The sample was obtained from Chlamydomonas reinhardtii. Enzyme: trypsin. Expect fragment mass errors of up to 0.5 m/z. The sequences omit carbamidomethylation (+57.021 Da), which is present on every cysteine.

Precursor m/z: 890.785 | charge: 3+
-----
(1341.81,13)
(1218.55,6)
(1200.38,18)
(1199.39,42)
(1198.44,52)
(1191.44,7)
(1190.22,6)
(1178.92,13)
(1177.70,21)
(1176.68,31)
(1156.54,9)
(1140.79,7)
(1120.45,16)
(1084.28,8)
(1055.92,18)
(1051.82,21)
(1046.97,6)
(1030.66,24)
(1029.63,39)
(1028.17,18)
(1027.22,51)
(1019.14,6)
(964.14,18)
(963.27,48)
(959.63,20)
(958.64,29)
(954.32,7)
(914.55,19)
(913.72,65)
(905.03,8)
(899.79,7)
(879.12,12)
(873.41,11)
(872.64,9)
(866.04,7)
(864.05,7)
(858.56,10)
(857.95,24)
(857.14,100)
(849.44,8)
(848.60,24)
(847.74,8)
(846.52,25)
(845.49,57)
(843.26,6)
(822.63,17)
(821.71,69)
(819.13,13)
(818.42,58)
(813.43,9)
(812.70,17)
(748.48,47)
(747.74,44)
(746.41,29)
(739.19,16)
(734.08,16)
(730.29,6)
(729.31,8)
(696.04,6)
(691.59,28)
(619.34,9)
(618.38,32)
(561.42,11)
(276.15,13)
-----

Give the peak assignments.
y2 +TR (276.15) | y5 +GLD (561.42) | y6 +G (618.38) | y7 +Q (746.41) | y8 +V (845.49) | y9 +I (958.64) | y10 +A (1029.63) | y11 +F (1176.68) | y19^2 (1051.82) | y20^2 +H (1120.45) | b12^2 (691.59) | b14^2 +LF (821.71) | b15^2 +A (857.14) | b16^2 +I (913.72) | b17^2 +V (963.27) | b18^2 +Q (1027.22) | b19^2 +G (1055.92) | b20^2 +G (1084.28) | b21^2 +L (1140.79) | b22^2 +D (1198.44) | y7-NH3 (729.31) | y16-H2O^2 (872.64) | y22-H2O^2 (1190.22) | y6 M+1 (619.34) | y8 M+1 (846.52) | y9 M+1 (959.63) | y10 M+1 (1030.66) | y11 M+1 (1177.70)

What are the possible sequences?
CISAHSRPTEQNLFAIVQGGLDTR (99%)